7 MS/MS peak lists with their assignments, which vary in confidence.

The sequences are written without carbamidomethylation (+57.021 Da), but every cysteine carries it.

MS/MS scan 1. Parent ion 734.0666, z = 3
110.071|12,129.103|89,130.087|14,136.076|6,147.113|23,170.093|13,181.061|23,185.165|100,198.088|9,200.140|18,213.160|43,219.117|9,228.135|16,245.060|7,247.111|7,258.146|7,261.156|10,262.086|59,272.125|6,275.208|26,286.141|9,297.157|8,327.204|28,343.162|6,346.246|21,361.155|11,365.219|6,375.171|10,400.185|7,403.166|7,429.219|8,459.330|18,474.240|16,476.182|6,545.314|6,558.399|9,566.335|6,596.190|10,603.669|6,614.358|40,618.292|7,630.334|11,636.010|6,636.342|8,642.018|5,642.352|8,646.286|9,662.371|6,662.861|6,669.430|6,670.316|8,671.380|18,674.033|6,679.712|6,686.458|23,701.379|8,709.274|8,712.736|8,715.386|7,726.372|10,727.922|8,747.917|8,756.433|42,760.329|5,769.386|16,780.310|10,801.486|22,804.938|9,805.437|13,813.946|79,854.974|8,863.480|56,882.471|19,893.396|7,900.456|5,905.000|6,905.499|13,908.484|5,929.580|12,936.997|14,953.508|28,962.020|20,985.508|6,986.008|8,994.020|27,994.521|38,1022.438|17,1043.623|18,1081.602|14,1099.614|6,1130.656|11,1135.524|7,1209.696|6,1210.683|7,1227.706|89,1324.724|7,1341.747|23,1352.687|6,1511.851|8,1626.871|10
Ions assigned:
147.113  y1+
275.208  y2+
346.246  y3+
459.330  y4+
558.399  y5+
686.458  y6+
801.486  y7+
929.580  y8+
1043.623  y9+
1130.656  y10+
1227.706  y11+
614.358  y11++
1341.747  y12+
671.380  y12++
727.922  y13++
1511.851  y14+
756.433  y14++
1626.871  y15+
813.946  y15++
863.480  y16++
936.997  y17++
994.020  y18++
213.160  b2+
327.204  b3+
474.240  b4+
129.103  y1-H2O+
130.087  y1-NH3+
669.430  y6-NH3+
1209.696  y11-H2O+
1210.683  y11-NH3+
1324.724  y12-NH3+
662.371  y12-H2O++
662.861  y12-NH3++
747.917  y14-NH3++
804.938  y15-H2O++
805.437  y15-NH3++
854.974  y16-NH3++
905.000  y17-CH4SO++
962.020  y18-CH4SO++
985.508  y18-NH3++
908.484  b9-CH4SO+
185.165  a2+
200.140  internal AK
219.117  internal M[Oxidation]V-CO
228.135  internal LN
247.111  internal M[Oxidation]V
262.086  internal NM[Oxidation]
272.125  internal VN[Deamidated]G
286.141  internal N[Deamidated]GL
343.162  internal DQV
361.155  internal NM[Oxidation]V
375.171  internal LNM[Oxidation]
400.185  internal N[Deamidated]GLN
476.182  internal NM[Oxidation]VN[Deamidated]
670.316  internal PSNKDQ
905.499  y17-CH4SO++ M+1
986.008  y18-NH3++ M+1
994.521  y18++ M+1
First choice: VLNM[Oxidation]VN[Deamidated]GLNPSNKDQVLAKK selected as M+1
Certainty: high

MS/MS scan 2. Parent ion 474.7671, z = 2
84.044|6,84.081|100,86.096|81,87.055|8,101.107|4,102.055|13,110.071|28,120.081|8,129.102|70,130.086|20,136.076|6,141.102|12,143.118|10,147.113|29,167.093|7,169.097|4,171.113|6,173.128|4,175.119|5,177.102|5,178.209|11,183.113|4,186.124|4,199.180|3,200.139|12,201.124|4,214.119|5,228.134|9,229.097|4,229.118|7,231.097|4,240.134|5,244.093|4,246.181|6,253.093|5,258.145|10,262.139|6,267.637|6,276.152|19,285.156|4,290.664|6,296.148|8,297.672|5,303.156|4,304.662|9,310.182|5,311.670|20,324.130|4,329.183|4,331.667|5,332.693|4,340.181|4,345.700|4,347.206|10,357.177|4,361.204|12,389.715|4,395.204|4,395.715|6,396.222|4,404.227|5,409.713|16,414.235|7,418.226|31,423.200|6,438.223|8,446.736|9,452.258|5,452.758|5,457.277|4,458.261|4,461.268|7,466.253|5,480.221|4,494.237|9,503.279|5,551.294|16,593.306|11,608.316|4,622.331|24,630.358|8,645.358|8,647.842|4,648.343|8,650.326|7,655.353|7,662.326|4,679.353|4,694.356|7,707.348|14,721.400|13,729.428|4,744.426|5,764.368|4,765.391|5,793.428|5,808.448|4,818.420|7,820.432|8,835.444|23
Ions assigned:
147.113  y1+
276.152  y2+
593.306  y5+
650.326  y6+
820.432  y8+
186.124  b2+
503.279  b5+
129.102  y1-H2O+
130.086  y1-NH3+
258.145  y2-H2O+
169.097  b2-NH3+
655.353  b7-H2O+
101.107  a1+
466.253  precursor-NH3++
228.134  internal GLG
84.044  imm. E-H2O
84.081  imm. K-NH3
86.096  imm. L/I
102.055  imm. E
First choice: KGLGM[Oxidation]IGEK
Certainty: fairly high

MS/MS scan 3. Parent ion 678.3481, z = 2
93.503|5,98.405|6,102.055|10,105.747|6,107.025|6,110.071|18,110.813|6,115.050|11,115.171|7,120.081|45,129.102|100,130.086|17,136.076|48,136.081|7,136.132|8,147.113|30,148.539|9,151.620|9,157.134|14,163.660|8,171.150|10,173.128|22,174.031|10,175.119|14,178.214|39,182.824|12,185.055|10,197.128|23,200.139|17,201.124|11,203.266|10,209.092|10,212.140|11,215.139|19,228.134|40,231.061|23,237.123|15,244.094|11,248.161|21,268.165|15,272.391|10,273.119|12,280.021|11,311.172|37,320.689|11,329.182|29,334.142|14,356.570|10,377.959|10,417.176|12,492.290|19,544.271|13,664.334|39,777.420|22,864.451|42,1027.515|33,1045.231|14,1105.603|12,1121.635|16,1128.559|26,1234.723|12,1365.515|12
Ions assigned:
147.113  y1+
248.161  y2+
492.290  y4+
664.334  y6+
777.420  y7+
864.451  y8+
1027.515  y9+
1128.559  y10+
129.102  y1-H2O+
130.086  y1-NH3+
417.176  internal IGDM
136.076  imm. Y
First choice: [Acetyl]-AITYSIGDMLTK selected as M+1
Certainty: high

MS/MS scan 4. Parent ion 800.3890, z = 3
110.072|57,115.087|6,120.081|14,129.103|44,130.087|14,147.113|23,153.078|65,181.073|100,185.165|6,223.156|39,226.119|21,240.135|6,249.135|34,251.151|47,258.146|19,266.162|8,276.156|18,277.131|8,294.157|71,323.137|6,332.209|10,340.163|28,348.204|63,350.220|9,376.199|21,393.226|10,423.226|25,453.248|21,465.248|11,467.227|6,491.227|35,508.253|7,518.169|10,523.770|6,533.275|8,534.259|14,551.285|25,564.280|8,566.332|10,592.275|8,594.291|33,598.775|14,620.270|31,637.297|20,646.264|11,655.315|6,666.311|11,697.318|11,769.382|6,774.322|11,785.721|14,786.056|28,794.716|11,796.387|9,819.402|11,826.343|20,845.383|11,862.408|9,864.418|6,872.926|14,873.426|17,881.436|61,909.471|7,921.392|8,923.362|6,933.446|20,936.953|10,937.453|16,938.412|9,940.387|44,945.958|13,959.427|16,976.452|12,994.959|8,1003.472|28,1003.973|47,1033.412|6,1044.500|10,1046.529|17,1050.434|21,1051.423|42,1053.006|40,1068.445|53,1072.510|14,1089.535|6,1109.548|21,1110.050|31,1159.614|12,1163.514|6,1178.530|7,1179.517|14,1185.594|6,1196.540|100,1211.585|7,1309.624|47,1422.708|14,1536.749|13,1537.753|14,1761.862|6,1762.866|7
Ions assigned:
147.113  y1+
276.156  y2+
423.226  y3+
551.285  y4+
666.311  y5+
826.343  y6+
940.387  y7+
1068.445  y8+
1196.540  y9+
598.775  y9++
1309.624  y10+
655.315  y10++
1422.708  y11+
1536.749  y12+
1761.862  y14+
881.436  y14++
945.958  y15++
1003.472  y16++
1053.006  y17++
1109.548  y18++
129.103  y1-H2O+
130.087  y1-NH3+
258.146  y2-H2O+
533.275  y4-H2O+
534.259  y4-NH3+
923.362  y7-NH3+
1050.434  y8-H2O+
1051.423  y8-NH3+
1178.530  y9-H2O+
1179.517  y9-NH3+
872.926  y14-NH3++
936.953  y15-H2O++
937.453  y15-NH3++
994.959  y16-NH3++
1044.500  y17-NH3++
226.119  internal PQ
340.163  internal PQN
453.248  internal PQNL
518.169  internal QNCD
566.332  internal PQNLI
110.072  imm. H
120.081  imm. F
873.426  y14-NH3++ M+1
1003.973  y16++ M+1
1110.050  y18++ M+1
1537.753  y12+ M+1
1762.866  y14+ M+1
First choice: [Acetyl]-HLVDEPQNLIKQNCDQFEK selected as M+2
Certainty: fairly high

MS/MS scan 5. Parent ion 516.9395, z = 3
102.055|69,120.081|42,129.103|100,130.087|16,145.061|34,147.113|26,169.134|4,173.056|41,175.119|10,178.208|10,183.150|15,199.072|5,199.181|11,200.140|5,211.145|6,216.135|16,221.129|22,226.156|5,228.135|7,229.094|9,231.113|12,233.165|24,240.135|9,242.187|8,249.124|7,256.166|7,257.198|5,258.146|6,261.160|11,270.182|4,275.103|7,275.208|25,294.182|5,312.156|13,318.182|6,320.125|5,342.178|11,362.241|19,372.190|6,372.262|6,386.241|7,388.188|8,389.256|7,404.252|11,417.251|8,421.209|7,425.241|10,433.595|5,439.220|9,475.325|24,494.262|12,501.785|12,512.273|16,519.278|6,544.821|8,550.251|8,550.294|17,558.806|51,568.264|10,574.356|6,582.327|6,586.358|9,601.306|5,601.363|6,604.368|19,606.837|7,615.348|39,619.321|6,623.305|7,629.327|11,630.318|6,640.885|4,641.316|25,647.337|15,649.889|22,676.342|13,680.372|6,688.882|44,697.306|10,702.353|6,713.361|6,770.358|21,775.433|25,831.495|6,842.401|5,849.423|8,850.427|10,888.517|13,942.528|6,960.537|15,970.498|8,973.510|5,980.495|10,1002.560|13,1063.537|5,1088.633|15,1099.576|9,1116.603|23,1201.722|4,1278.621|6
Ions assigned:
147.113  y1+
275.208  y2+
404.252  y3+
519.278  y4+
647.337  y5+
775.433  y6+
888.517  y7+
1002.560  y8+
501.785  y8++
1116.603  y9+
558.806  y9++
615.348  y10++
688.882  y11++
129.103  y1-H2O+
130.087  y1-NH3+
257.198  y2-H2O+
386.241  y3-H2O+
629.327  y5-H2O+
1099.576  y9-NH3+
550.294  y9-NH3++
606.837  y10-NH3++
680.372  y11-NH3++
342.178  internal INN
372.190  internal KQD
102.055  imm. E
120.081  imm. F
First choice: [Acetyl]-EFINNLKQDEKK selected as M+1
Certainty: high

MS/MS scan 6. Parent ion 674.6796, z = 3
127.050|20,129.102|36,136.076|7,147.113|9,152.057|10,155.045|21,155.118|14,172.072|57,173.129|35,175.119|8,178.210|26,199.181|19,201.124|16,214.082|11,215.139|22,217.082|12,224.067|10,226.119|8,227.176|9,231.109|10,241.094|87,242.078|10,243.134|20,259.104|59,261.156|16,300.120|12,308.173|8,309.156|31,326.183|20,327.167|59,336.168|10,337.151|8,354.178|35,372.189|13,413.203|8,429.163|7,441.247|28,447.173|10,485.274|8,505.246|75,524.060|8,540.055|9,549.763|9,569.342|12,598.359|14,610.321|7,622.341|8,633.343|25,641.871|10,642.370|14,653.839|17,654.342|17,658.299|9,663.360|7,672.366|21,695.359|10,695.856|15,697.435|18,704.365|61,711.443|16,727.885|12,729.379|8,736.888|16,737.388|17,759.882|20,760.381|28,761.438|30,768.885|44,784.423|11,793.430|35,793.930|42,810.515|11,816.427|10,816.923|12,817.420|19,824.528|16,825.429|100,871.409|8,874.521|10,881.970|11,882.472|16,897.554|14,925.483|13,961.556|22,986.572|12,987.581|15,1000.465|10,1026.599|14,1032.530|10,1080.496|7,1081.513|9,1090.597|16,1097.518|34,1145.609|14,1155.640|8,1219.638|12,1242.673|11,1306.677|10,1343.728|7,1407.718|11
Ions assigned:
147.113  y1+
261.156  y2+
505.246  y4+
633.343  y5+
761.438  y6+
874.521  y7+
961.556  y8+
1090.597  y9+
1219.638  y10+
610.321  y10++
1306.677  y11+
653.839  y11++
1407.718  y12+
704.365  y12++
768.885  y13++
825.429  y14++
881.970  y15++
925.483  y16++
172.072  b2+
259.104  b3+
372.189  b4+
485.274  b5+
129.102  y1-H2O+
441.247  y4-CH4SO+
569.342  y5-CH4SO+
697.435  y6-CH4SO+
810.515  y7-CH4SO+
897.554  y8-CH4SO+
1026.599  y9-CH4SO+
1155.640  y10-CH4SO+
1242.673  y11-CH4SO+
1343.728  y12-CH4SO+
672.366  y12-CH4SO++
695.359  y12-H2O++
695.856  y12-NH3++
736.888  y13-CH4SO++
759.882  y13-H2O++
793.430  y14-CH4SO++
816.427  y14-H2O++
155.045  b2-NH3+
241.094  b3-H2O+
242.078  b3-NH3+
354.178  b4-H2O+
231.109  a3+
173.129  internal SI-CO
199.181  internal IL-CO
201.124  internal SI
215.139  internal LE-CO
217.082  internal SE
227.176  internal IL
243.134  internal LE
447.173  internal ETSE
654.342  y11++ M+1
737.388  y13-CH4SO++ M+1
760.381  y13-H2O++ M+1
793.930  y14-CH4SO++ M+1
816.923  y14-H2O++ M+1
817.420  y14-H2O++ M+2
882.472  y15++ M+1
First choice: GNSILETSEESIKKPM[Oxidation]NK selected as M+1
Certainty: high

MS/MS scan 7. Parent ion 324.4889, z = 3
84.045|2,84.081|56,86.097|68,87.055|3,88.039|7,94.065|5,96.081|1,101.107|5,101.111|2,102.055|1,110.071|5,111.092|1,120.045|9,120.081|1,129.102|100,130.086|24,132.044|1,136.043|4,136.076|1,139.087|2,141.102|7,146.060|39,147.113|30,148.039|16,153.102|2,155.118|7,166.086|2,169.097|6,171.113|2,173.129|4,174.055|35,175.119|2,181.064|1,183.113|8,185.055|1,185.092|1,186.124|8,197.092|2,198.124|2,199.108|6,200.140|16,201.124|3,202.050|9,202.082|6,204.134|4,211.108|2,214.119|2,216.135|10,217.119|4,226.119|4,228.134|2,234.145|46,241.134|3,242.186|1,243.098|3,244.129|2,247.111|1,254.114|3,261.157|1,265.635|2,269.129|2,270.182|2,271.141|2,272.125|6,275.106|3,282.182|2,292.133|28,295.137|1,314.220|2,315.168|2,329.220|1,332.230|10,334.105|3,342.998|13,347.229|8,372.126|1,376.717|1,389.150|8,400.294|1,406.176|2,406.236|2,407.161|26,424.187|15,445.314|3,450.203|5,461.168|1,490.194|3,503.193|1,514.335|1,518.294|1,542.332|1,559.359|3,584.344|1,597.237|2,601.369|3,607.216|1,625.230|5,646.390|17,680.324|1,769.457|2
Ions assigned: no assignments
First choice: no reliable match

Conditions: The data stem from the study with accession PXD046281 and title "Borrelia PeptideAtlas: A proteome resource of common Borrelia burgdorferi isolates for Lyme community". Sample species: Borreliella burgdorferi. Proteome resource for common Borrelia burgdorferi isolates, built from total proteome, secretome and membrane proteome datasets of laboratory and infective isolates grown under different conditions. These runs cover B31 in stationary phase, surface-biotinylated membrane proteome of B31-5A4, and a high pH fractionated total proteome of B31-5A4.